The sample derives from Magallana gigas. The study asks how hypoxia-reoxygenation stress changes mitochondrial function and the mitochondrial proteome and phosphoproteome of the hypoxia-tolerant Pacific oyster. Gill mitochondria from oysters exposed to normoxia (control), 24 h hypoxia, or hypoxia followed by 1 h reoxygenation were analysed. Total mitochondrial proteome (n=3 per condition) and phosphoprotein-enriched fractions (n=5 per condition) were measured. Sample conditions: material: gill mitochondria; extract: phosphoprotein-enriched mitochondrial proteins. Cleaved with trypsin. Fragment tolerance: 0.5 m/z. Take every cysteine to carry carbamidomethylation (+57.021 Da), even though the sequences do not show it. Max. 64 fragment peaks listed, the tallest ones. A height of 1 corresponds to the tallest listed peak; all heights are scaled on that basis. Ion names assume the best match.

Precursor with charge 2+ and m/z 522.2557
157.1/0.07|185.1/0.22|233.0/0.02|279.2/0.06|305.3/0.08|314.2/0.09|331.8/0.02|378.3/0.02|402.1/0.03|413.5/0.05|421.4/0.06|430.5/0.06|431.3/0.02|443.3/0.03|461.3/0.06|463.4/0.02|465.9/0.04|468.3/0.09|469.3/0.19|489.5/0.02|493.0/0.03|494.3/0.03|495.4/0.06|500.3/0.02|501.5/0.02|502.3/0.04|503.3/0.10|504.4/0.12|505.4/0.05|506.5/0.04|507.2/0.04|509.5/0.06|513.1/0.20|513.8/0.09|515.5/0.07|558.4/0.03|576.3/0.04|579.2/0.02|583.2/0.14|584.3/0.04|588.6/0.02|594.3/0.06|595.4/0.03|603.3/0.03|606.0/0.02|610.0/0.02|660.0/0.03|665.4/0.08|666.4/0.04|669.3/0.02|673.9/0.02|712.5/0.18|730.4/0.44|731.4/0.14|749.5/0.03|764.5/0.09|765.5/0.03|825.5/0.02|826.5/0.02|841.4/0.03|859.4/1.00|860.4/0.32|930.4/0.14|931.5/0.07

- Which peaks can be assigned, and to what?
  305.3 (y3), 468.3 (y4), 583.2 (y5), 730.4 (y6), 859.4 (y7), 930.4 (y8), 185.1 (b2), 314.2 (b3), 461.3 (b4), 576.3 (b5), 841.4 (y7-H2O), 443.3 (b4-H2O), 558.4 (b5-H2O), 513.1 (prec-H2O(2+)), 584.3 (y5 M+1), 731.4 (y6 M+1), 860.4 (y7 M+1), 931.5 (y8 M+1)

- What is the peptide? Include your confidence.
  LAEFDYSAK
How sure: confident

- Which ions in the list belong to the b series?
  b2, b3, b4 and b5.

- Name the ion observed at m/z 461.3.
  Peak m/z 461.3 -> b4: the first 4 residues (LAEF), charge 1+.

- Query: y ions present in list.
  y3, y4, y5, y6, y7 and y8.